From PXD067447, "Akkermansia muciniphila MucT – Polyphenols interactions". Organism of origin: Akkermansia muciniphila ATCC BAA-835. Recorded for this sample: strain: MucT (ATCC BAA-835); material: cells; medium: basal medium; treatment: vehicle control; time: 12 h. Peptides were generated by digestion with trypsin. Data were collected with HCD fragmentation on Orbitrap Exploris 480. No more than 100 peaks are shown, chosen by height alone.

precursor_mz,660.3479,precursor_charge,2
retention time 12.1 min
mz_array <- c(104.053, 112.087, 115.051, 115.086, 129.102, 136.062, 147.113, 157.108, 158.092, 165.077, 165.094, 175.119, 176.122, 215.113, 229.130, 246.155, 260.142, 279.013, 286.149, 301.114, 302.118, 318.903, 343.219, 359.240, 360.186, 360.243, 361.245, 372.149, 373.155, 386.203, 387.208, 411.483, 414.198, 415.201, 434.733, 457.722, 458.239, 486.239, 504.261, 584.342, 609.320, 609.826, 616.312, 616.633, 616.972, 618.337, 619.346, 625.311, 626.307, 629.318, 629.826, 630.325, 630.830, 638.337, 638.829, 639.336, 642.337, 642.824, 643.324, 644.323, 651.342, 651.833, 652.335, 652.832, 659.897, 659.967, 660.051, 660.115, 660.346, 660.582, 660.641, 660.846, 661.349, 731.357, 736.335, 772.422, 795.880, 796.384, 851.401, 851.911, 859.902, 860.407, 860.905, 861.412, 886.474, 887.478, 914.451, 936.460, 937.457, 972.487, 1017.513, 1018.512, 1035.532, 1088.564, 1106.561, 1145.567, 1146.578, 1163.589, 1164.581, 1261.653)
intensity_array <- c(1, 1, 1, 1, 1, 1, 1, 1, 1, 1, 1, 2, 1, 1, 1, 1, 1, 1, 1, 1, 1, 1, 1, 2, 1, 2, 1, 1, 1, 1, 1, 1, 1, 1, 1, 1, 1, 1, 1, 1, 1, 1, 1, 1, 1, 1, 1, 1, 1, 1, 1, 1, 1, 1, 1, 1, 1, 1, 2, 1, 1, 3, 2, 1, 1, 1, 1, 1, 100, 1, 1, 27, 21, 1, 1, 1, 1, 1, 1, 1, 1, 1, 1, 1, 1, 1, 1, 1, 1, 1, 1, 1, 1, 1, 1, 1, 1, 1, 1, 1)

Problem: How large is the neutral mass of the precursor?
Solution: Taking the proton mass 1.00728 off the m/z and then multiplying by 2 gives 1318.681 Da.

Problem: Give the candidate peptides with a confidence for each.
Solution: RGAVTVSTNMAGR (prob. 0.99)

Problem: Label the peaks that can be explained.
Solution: 104.05 = Imm-M, 112.09 = Imm-R-NH3, 157.11 = y1-H2O, 158.09 = y1-NH3, 175.12 = y1, 176.12 = y1 13C, 215.11 = y2-NH3, 286.15 = y3-NH3, 434.73 = b9-H2O 2+, 584.34 = b6, 651.34 = p-H2O 2+, 651.83 = p-NH3 2+, 652.34 = p-NH3 2+ 13C, 652.83 = p-NH3 2+ 13C2, 660.35 = p 2+, 660.85 = p 2+ 13C, 661.35 = p 2+ 13C2, 736.34 = y7, 772.42 = b8, 886.47 = b9, 887.48 = b9 13C, 936.46 = y9, 937.46 = y9 13C, 1017.51 = b10, 1018.51 = b10 13C, 1035.53 = y10, 1088.56 = b11, 1106.56 = y11, 1145.57 = b12, 1146.58 = b12 13C, 1163.59 = y12